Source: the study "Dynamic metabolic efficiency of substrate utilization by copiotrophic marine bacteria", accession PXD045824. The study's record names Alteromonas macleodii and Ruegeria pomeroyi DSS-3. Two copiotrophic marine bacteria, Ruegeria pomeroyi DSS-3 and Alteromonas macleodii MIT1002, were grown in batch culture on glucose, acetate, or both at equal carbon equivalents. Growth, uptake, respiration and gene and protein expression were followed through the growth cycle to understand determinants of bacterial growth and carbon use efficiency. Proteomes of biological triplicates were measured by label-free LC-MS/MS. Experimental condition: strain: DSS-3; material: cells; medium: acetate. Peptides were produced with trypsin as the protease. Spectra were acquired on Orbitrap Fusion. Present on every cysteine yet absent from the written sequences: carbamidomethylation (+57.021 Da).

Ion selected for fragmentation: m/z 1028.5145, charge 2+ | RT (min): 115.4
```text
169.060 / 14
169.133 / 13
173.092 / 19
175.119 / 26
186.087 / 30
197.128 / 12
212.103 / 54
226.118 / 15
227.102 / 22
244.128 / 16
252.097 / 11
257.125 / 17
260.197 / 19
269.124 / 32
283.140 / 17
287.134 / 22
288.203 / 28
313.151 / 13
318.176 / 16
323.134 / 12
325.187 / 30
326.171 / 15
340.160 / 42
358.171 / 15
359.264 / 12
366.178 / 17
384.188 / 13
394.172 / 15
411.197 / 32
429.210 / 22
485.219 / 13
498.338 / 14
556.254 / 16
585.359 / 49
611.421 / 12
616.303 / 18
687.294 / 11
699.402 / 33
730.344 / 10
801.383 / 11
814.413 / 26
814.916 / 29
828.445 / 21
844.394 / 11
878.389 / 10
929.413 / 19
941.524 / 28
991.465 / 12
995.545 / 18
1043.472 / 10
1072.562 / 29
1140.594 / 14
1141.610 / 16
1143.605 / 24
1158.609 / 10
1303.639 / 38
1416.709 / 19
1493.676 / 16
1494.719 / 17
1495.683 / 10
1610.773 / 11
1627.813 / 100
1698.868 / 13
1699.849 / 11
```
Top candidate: GQTAAPNLCAMLENPEVLK
Estimated confidence: confident, 99%
Formula: C87H146N24O29S2; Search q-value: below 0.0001; Organism: Ruegeria pomeroyi
Fragment matches: [(169.060, "b2-NH3"), (173.092, "internal TA"), (186.087, "b2"), (212.103, "internal PN"), (226.118, "internal TAA-H2O"), (227.102, "internal PE"), (244.128, "internal TAA"), (260.197, "y2"), (269.124, "b3-H2O"), (283.140, "internal APN"), (287.134, "b3"), (325.187, "internal PNL"), (326.171, "internal PEV"), (340.160, "b4-H2O"), (358.171, "b4"), (359.264, "y3"), (411.197, "b5-H2O"), (429.210, "b5"), (485.219, "internal PNLC"), (556.254, "internal PNLCA"), (585.359, "y5"), (687.294, "internal PNLCAM"), (699.402, "y6"), (814.413, "y14^2"), (814.916, "y14^2 isotope"), (828.445, "y7"), (941.524, "y8"), (1072.562, "y9"), (1143.605, "y10"), (1303.639, "y11"), (1416.709, "y12"), (1610.773, "y14-NH3"), (1627.813, "y14"), (1698.868, "y15")]